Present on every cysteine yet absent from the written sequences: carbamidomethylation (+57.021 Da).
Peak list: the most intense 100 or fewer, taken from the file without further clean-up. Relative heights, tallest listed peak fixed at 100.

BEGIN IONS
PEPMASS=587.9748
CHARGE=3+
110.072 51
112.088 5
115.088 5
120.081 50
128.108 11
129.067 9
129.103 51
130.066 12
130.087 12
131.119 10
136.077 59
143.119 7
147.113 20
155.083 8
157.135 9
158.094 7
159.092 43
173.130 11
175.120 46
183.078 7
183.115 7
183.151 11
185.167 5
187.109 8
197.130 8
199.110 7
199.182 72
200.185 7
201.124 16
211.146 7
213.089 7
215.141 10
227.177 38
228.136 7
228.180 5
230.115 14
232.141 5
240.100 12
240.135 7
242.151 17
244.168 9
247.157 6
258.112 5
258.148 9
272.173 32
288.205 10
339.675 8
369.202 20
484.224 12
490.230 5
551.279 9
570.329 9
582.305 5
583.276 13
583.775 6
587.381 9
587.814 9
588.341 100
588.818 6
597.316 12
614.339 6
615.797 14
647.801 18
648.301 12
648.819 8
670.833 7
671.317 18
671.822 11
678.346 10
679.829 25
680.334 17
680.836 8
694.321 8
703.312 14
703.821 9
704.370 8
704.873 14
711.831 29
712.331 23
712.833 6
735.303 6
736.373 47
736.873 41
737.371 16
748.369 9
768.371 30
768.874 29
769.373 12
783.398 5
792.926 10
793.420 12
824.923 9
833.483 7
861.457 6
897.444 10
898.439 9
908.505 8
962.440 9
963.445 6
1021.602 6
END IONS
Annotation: 175.120 -> y1 +R | 678.346 -> y5 | 339.675 -> y5++ | 490.230 -> y7++ +WD | 583.276 -> y9++ +SV | 647.801 -> y10++ +E | 711.831 -> y11++ +Q | 768.371 -> y12++ +I | 824.923 -> y13++ +L | 227.177 -> b2 +LL | 158.094 -> y1-NH3 | 614.339 -> y5-CH4SO | 551.279 -> y9-CH4SO++ | 615.797 -> y10-CH4SO++ | 679.829 -> y11-CH4SO++ | 703.312 -> y11-NH3++ | 736.373 -> y12-CH4SO++ | 199.182 -> a2 | 582.305 -> prec-NH3+++ | 112.088 -> imm R-NH3 | 159.092 -> imm W | 200.185 -> a2 M+1 | 228.180 -> b2 M+1 | 583.775 -> y9++ M+1 | 648.301 -> y10++ M+1 | 680.334 -> y11-CH4SO++ M+1 | 680.836 -> y11-CH4SO++ M+2 | 712.331 -> y11++ M+1 | 712.833 -> y11++ M+2 | 736.873 -> y12-CH4SO++ M+1 | 737.371 -> y12-CH4SO++ M+2 | 768.874 -> y12++ M+1 | 769.373 -> y12++ M+2
Possible identities:
- LLIQESVWDEAM(ox)RR 0.99
Modifications: oxidation on M12
Calculated mass: 1760.8880 Da
Bonds covered: 8 of 13
Protein: Aldehyde dehydrogenase family 16 member A1 (ALDH16A1, Q8IZ83)
Protein positions: 309-322
Taxon: Homo sapiens
Residues the ladder does not order: S6-V7, W8-D9, E10-R13

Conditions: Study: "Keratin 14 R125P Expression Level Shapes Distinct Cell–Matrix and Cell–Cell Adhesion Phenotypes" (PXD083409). Material from Homo sapiens was analysed. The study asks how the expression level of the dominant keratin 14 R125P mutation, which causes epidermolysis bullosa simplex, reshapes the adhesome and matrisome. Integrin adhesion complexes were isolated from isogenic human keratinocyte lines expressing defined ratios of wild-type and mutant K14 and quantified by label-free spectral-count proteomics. Sample details: material: integrin adhesion complexes from keratinocytes; time: 72 h culture; extract: DTBP-crosslinked integrin adhesion complex isolation, in-gel trypsin digestion. Enzymatic digestion was performed using trypsin. Acquisition was done on Q Exactive HF.